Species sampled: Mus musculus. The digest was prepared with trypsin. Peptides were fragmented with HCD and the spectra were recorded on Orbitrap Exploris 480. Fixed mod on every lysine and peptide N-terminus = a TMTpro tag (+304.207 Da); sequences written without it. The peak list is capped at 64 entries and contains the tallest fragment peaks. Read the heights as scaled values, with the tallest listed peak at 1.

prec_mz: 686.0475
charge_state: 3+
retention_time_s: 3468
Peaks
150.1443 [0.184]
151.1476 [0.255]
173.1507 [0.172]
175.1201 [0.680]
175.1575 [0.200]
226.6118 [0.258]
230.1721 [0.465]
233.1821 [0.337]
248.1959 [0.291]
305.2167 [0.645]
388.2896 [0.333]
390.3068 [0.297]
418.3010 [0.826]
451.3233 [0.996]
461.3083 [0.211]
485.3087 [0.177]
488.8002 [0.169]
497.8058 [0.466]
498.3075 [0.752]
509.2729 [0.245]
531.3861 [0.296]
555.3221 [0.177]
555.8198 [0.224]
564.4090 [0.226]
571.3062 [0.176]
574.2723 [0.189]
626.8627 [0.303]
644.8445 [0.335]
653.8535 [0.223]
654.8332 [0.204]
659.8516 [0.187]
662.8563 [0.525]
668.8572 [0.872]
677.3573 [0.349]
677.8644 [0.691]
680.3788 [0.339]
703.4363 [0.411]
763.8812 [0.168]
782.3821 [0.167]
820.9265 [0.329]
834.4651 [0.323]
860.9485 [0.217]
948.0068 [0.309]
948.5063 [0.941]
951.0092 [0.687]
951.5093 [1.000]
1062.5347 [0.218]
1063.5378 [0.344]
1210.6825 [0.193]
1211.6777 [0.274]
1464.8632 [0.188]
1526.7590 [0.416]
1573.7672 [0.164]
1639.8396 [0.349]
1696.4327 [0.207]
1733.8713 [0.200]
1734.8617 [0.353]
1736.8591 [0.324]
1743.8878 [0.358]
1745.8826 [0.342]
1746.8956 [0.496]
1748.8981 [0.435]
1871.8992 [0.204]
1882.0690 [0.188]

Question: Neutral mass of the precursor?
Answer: M = (m/z − 1.00728) × 3 = 2055.121 Da.

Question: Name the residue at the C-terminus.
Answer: It is arginine (R).

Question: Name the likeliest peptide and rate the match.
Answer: LLGDEDDQSTAKR
Estimated confidence: 99%

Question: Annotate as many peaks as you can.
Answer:
418.3010 → b1
175.1201 → y1
305.2167 → intact tag
497.8058 → y6^2+
703.4363 → b4
677.3573 → y9^2+
680.3788 → precursor-NH3^3+
390.3068 → a1
531.3861 → b2
555.8198 → y7^2+ iso1
1062.5347 → b7
555.3221 → y7^2+
488.8002 → y6-H2O^2+

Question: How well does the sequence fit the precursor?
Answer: The m/z calculates to 686.0437, so the error is +5.5 ppm.

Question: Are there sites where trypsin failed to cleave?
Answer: The chain stayed uncut after K12, which makes 1.

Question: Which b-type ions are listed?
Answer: b1, b2, b4 and b7.

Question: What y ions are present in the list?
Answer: y1, y6, y7 and y9.